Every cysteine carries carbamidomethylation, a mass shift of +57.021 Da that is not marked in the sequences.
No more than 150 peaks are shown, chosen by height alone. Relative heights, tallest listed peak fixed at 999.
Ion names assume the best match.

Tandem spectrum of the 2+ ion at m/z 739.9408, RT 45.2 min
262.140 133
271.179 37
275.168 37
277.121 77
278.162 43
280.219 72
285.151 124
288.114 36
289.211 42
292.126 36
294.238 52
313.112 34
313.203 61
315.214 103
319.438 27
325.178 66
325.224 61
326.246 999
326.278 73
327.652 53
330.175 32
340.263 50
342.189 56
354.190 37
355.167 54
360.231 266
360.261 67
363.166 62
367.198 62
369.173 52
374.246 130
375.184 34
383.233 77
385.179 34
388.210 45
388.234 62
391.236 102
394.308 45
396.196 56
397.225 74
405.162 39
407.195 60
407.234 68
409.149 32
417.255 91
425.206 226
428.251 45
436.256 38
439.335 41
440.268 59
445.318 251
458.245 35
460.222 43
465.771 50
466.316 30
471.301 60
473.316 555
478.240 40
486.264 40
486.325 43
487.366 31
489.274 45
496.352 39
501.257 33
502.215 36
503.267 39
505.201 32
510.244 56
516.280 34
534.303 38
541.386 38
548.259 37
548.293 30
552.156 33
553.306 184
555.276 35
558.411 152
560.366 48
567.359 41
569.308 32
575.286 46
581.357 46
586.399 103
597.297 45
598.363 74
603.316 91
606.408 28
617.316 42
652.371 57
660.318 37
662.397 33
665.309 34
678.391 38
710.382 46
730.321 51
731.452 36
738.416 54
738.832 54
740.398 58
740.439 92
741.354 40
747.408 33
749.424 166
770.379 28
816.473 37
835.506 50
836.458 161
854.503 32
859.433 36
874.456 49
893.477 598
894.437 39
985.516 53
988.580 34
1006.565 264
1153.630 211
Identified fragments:
262.140 y2
325.224 PVK internal
326.246 b3
360.231 IVF internal
391.236 VKY internal
407.195 y3-H2O
417.255 VFIG internal
425.206 y3
445.318 a4
473.316 b4
553.306 y4
586.399 b5
603.316 PVKYD internal
652.371 y5
749.424 y6
836.458 y7
893.477 y8
1006.565 y9
1153.630 y10
First choice: IIVFIGSPVKYDK 0.99
Calculated monoisotopic mass: 1477.8545 Da
Precursor mass error: +8.5 ppm
Share of listed intensity explained: 49%
Cleavages seen: 9 of 12
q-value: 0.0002
Organism: Hordeum vulgare
Measured neutral mass: 1477.867 Da

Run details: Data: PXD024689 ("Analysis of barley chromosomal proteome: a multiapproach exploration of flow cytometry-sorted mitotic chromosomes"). The sample is from Hordeum vulgare. Sample conditions: strain: Morex. Digested with trypsin. Measurements were performed with maXis as the instrument.